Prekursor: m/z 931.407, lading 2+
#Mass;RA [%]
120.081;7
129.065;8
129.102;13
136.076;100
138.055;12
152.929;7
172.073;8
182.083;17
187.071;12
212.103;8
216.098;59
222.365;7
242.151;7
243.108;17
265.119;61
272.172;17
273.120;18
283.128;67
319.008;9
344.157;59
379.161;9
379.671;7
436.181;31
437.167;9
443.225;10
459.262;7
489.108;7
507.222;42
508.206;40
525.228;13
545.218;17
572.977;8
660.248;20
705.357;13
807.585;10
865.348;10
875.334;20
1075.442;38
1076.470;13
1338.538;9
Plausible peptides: {"ADDDKDSQSLYVAGNTY": "very strong, 99%"}
Mods: none
Monoisotopic mass: 1860.8014 Da
Matched intensity: 79%
Backbone bonds with an ion: 8 of 16
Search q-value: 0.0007
Taxon: Trypanosoma brucei
Observed mass: 1860.799 Da
Order taken from the database: A1-D2, D3-K5, S7-Q8, S9-L10, Y11-V12, A13-N15
Peak labels: 182.083 y1 +Y; 283.128 y2 +T; 525.228 y5 +AGN; 187.071 b2 +AD; 545.218 b5 +DDK; 660.248 b6 +D; 875.334 b8 +SQ; 1075.442 b10 +SL; 265.119 y2-H2O; 379.161 y3-H2O; 436.181 y4-H2O; 437.167 y4-NH3; 507.222 y5-H2O; 508.206 y5-NH3; 129.065 internal AG; 172.073 internal GN; 216.098 internal SQ; 243.108 internal AGN; 273.120 internal GNT; 344.157 internal AGNT; 136.076 immonium Y

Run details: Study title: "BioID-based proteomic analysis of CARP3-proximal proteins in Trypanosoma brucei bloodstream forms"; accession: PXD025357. Material from Trypanosoma brucei was analysed. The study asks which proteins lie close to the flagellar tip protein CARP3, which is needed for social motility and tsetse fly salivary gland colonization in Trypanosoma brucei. Sample conditions: material: cells; time: bloodstream form. The proteins underwent trypsin digestion. Instrument used: Q Exactive. Fragment peaks have been charge-reduced to 1+ wherever their charge could be determined.